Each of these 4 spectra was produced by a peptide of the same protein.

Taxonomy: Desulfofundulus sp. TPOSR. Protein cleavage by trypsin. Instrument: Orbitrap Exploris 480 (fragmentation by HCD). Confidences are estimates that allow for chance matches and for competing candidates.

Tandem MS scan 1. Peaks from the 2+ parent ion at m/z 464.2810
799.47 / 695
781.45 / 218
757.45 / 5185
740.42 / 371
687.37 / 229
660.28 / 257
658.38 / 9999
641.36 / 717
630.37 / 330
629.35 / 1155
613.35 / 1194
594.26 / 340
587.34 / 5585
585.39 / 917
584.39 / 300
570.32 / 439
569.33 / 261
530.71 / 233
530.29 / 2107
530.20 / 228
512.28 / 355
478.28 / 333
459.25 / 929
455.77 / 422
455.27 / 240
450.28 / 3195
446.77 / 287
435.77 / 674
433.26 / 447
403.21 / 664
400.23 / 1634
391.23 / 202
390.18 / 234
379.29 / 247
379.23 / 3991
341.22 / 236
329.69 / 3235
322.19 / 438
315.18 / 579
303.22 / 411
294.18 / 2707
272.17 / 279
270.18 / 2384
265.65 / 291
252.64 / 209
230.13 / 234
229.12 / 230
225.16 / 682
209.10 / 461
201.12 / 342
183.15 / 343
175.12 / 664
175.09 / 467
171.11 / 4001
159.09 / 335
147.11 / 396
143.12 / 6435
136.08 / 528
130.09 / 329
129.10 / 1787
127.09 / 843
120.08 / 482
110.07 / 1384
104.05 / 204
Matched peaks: 147.11 (y1 +K), 303.22 (y2 +R), 450.28 (y3 +F), 587.34 (y4 +H), 294.18 (y4^2), 658.38 (y5 +A), 329.69 (y5^2), 757.45 (y6 +V), 379.23 (y6^2), 435.77 (y7^2 +L), 171.11 (b2 +GL), 270.18 (b3 +V), 341.22 (b4 +A), 478.28 (b5 +H), 781.45 (b7 +FR), 129.10 (y1-18), 130.09 (y1-17), 433.26 (y3-17), 570.32 (y4-17), 641.36 (y5-17), 740.42 (y6-17), 143.12 (a2), 455.27 (prec-18^2), 209.10 (AH internal), 512.28 (AHFR internal), 110.07 (imm H), 120.08 (imm F)
Assignment: GLVAHFRK, 99%

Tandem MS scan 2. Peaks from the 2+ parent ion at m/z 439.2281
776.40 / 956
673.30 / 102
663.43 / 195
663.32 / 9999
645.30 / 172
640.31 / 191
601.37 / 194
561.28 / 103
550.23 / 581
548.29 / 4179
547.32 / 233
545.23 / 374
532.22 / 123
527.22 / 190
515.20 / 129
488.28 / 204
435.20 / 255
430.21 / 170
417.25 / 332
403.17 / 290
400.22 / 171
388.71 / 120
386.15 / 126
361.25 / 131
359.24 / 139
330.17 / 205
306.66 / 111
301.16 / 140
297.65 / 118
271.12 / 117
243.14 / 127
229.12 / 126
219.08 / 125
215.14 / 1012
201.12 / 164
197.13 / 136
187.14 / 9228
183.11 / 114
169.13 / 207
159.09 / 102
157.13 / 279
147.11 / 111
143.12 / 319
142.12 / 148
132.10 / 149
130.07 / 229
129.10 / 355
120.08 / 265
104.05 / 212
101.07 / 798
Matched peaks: 132.10 (y1 +L), 417.25 (y3 +RE), 548.29 (y4 +M), 663.32 (y5 +D), 776.40 (y6 +L), 388.71 (y6^2), 215.14 (b2 +TL), 330.17 (b3 +D), 243.14 (y2-18), 400.22 (y3-17), 645.30 (y5-18), 197.13 (b2-18), 187.14 (a2), 201.12 (LD-28 internal), 229.12 (LD internal), 104.05 (imm M)
Assignment: TLDMREL, 98%

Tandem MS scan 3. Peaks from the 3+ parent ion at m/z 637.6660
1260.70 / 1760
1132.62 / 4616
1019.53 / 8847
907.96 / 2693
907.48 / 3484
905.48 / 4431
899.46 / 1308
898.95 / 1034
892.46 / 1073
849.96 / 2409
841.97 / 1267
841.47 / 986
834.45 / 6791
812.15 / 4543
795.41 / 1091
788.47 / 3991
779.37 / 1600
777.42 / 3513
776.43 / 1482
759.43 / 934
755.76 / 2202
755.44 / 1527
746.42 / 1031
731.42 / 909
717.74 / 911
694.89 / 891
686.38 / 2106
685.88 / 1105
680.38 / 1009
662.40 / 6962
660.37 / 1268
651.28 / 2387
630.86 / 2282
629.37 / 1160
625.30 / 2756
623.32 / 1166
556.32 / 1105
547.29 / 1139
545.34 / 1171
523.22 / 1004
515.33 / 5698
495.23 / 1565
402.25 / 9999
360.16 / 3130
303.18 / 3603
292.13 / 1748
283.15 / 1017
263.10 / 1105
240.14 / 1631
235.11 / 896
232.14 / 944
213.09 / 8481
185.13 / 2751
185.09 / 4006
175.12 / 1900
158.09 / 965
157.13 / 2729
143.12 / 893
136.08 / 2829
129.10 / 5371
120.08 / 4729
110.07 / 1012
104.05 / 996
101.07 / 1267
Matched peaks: 175.12 (y1 +R), 232.14 (y2 +G), 303.18 (y3 +A), 402.25 (y4 +V), 515.33 (y5 +I), 662.40 (y6 +F), 777.42 (y7 +D), 834.45 (y8 +G), 905.48 (y9 +A), 1019.53 (y10 +N), 1132.62 (y11 +I), 1260.70 (y12 +K), 630.86 (y12^2), 694.89 (y13^2 +Q), 776.43 (y14^2 +Y), 849.96 (y15^2 +F), 907.48 (y16^2 +D), 213.09 (b2 +PD), 360.16 (b3 +F), 523.22 (b4 +Y), 651.28 (b5 +Q), 779.37 (b6 +K), 892.46 (b7 +I), 625.30 (b11^2), 158.09 (y1-17), 759.43 (y7-18), 685.88 (y13-18^2), 686.38 (y13-17^2), 898.95 (y16-17^2), 185.09 (a2), 235.11 (DF-28 internal), 263.10 (DF internal), 292.13 (YQ internal), 101.07 (imm Q), 120.08 (imm F), 136.08 (imm Y), 899.46 (y16-17^2 13C)
Assignment: PDFYQKINAGDFIVAGR, 99%

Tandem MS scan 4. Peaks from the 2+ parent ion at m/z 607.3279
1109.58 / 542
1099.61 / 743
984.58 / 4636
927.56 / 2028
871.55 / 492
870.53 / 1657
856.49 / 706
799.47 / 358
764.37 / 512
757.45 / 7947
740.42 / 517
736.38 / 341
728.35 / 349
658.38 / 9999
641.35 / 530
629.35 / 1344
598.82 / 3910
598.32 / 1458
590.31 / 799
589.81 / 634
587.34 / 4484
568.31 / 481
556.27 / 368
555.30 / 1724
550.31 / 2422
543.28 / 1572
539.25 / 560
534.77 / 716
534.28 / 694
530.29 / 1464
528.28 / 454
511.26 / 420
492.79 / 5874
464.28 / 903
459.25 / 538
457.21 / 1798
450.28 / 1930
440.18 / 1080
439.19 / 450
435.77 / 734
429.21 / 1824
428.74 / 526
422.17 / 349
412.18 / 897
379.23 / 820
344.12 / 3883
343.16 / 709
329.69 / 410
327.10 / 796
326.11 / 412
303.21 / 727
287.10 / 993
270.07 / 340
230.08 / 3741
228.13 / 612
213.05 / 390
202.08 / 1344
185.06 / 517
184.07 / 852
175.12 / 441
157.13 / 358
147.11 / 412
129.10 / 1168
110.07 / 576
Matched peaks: 147.11 (y1 +K), 303.21 (y2 +R), 450.28 (y3 +F), 587.34 (y4 +H), 658.38 (y5 +A), 329.69 (y5^2), 757.45 (y6 +V), 379.23 (y6^2), 870.53 (y7 +L), 435.77 (y7^2), 927.56 (y8 +G), 464.28 (y8^2), 984.58 (y9 +G), 492.79 (y9^2), 1099.61 (y10 +D), 550.31 (y10^2), 230.08 (b2 +ND), 287.10 (b3 +G), 344.12 (b4 +G), 457.21 (b5 +L), 556.27 (b6 +V), 764.37 (b8 +AH), 534.28 (b10^2 +FR), 129.10 (y1-18), 641.35 (y5-17), 740.42 (y6-17), 213.05 (b2-17), 270.07 (b3-17), 326.11 (b4-18), 327.10 (b4-17), 439.19 (b5-18), 440.18 (b5-17), 539.25 (b6-17), 202.08 (a2), 429.21 (a5), 528.28 (a6), 736.38 (a8), 598.32 (prec-18^2), 598.82 (prec-17^2), 228.13 (GGL internal), 343.16 (DGGL internal), 110.07 (imm H)
Assignment: NDGGLVAHFRK, 99%

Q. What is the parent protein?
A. 3-isopropylmalate dehydratase small subunit (leuD, A0A1M6IT39, Desulfofundulus thermosubterraneus).

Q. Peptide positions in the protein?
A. TLDMREL (28-34), PDFYQKINAGDFIVAGR (44-60), NDGGLVAHFRK (149-159), GLVAHFRK (152-159).

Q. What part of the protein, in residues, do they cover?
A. 35 of 166 residues, which is 21%.